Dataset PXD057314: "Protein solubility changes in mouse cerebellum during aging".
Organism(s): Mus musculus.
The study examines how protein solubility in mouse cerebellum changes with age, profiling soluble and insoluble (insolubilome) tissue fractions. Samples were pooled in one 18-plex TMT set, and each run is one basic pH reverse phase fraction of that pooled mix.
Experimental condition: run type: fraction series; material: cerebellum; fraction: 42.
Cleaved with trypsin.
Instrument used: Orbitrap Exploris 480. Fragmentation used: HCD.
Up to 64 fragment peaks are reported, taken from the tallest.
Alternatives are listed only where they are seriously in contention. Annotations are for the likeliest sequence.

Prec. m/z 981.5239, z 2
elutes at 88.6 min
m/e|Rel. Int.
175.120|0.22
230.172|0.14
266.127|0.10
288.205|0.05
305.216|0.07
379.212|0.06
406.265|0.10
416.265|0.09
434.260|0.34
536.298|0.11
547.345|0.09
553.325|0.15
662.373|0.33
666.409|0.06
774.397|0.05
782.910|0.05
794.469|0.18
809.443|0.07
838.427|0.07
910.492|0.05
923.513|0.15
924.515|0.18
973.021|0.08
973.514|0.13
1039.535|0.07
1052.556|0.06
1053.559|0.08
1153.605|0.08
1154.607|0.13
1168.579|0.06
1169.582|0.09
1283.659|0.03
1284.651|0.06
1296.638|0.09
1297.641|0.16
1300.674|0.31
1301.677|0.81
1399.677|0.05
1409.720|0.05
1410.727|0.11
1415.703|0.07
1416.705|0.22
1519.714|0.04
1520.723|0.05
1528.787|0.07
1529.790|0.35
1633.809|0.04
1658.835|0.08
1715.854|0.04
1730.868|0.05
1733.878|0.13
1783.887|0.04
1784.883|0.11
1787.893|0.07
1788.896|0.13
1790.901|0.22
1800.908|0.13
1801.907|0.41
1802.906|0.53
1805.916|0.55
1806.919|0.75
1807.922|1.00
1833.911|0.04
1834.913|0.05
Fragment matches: y(1) +R = 175.12 | y(2) +I = 288.21 | y(3) +Q = 416.27 | y(4) +H = 553.33 | y(5) +I = 666.41 | y(6) +Q = 794.47 | y(7) +E = 923.51 | y(8) +E = 1052.56 | y(9) +T = 1153.61 | y(10) +F = 1300.67 | y(11) +D = 1415.70 | y(12) +L = 1528.79 | b(1) +[TMTpro]-E = 434.26 | b(2) +L = 547.35 | b(3) +D = 662.37 | b(4) +F = 809.44 | b(5) +T = 910.49 | b(6) +E = 1039.54 | b(7) +E = 1168.58 | b(8) +Q = 1296.64 | b(9) +I = 1409.72 | y(4)-NH3 = 536.30 | y(10)-NH3 = 1283.66 | a(1) = 406.27 | int. QIH = 379.21 | whole tag = 305.22 | y(7) isotope = 924.52 | b(7) isotope = 1169.58
Rank 1: [TMTpro]-ELDFTEEQIHQIR (0.99)
Modifications: a TMTpro tag on the N-terminus; Molecular formula: C80[13C]7H137N21[15N]2O28; Calculated monoisotopic mass: 1961.0179 Da; Bonds covered: 12 of 12; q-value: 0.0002; Measured neutral mass: 1961.033 Da; Residues whose order the peaks leave open: none